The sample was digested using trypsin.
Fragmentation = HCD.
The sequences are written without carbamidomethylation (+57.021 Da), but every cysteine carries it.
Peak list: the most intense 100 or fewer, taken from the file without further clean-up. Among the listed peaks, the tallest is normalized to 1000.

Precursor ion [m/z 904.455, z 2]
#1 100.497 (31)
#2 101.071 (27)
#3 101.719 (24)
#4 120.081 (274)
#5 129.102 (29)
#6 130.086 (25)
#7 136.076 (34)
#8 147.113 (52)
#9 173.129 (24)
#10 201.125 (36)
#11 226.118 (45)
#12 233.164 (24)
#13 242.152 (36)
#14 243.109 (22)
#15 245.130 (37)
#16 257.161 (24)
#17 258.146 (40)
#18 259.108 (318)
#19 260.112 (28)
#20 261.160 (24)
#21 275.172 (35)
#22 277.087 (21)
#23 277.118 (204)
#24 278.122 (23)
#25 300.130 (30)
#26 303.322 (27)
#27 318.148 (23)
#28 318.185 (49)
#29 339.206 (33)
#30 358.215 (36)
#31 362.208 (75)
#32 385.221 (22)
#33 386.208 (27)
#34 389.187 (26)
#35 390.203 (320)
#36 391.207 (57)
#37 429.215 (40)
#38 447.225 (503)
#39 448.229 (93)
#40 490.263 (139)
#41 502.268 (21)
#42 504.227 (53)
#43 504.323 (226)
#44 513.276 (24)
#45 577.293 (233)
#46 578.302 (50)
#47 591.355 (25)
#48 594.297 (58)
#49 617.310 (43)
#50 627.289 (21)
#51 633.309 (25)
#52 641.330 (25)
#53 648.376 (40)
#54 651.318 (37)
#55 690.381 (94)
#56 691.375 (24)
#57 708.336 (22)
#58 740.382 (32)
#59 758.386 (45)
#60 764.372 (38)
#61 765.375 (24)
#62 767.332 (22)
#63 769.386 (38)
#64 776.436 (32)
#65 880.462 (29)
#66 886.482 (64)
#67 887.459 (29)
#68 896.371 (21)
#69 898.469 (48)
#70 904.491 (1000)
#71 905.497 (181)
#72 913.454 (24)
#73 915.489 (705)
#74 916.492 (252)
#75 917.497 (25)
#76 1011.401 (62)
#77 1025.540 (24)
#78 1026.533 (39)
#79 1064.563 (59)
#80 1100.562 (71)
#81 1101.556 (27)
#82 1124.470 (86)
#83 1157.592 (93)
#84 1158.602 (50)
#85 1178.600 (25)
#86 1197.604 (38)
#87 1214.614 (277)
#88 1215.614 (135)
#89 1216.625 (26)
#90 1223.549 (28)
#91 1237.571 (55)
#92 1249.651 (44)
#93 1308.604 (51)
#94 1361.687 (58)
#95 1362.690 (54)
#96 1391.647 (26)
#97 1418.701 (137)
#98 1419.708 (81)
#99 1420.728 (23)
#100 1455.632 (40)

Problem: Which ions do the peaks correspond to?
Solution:
147.113	y1
275.172	y2
490.263	y4
577.293	y5
690.381	y6
915.489	y8
1100.562	y10
1157.592	y11
1214.614	y12
1361.687	y13
1418.701	y14
277.118	b2
390.203	b3
447.225	b4
594.297	b5
651.318	b6
708.336	b7
129.102	y1-H2O
130.086	y1-NH3
257.161	y2-H2O
258.146	y2-NH3
385.221	y3-H2O
386.208	y3-NH3
898.469	y8-NH3
1025.540	y9-H2O
1026.533	y9-NH3
513.276	y9-H2O++
1197.604	y12-NH3
259.108	b2-H2O
429.215	b4-H2O
633.309	b6-H2O
362.208	a3
173.129	LS-CO internal
201.125	LS internal
226.118	QP internal
233.164	FL-CO internal
242.152	QL internal
243.109	GGQ internal
261.160	FL internal
300.130	GGGQ internal
318.185	FLG internal
339.206	PQL internal
641.330	PQLSSQ internal
101.071	imm(Q)
120.081	imm(F)
260.112	b2-H2O isotope
278.122	b2 isotope
391.207	b3 isotope
448.229	b4 isotope
916.492	y8 isotope
917.497	y8 2nd isotope
1101.556	y10 isotope
1158.602	y11 isotope
1215.614	y12 isotope
1216.625	y12 2nd isotope
1362.690	y13 isotope
1419.708	y14 isotope

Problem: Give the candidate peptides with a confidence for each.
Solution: (+42.01)-SFLGFGGGQPQLSSQQK (99%)

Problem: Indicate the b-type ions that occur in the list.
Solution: b2, b3, b4, b5, b6 and b7.

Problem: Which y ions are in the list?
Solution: y1, y2, y4, y5, y6, y8, y10, y11, y12, y13 and y14.